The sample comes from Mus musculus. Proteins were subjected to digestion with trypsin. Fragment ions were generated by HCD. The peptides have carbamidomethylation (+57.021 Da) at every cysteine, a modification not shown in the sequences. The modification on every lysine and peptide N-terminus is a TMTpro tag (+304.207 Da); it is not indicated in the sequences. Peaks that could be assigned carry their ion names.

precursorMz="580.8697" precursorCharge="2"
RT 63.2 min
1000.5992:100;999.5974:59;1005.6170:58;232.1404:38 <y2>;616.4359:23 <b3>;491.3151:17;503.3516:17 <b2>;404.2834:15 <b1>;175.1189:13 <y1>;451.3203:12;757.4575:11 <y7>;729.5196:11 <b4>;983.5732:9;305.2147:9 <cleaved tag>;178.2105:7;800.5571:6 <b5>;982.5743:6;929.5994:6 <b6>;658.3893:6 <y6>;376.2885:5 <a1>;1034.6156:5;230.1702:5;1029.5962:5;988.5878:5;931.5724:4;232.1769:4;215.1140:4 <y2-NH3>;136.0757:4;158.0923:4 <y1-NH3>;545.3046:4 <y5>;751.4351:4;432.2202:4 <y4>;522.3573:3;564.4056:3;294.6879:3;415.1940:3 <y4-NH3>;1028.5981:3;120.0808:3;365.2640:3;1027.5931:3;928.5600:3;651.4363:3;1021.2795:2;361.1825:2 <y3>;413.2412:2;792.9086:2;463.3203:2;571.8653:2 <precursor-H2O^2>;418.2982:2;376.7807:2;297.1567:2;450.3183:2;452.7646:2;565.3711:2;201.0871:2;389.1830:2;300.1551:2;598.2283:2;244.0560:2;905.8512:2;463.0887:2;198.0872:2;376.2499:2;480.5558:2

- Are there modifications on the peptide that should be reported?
  No reportable modification.

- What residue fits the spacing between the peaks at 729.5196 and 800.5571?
  The gap is 71.0375, which matches alanine (A), residue mass 71.0371.

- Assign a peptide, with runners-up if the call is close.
  VVLLAEGR
Certainty: high, 98%

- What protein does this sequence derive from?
  S-adenosylhomocysteine hydrolase-like protein 1 (Ahcyl1, Q80SW1), residues 434 to 441; number of other genes with the same peptide: 1.

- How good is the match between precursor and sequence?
  Against the calculated m/z of 580.8698, the error is -0.1 ppm.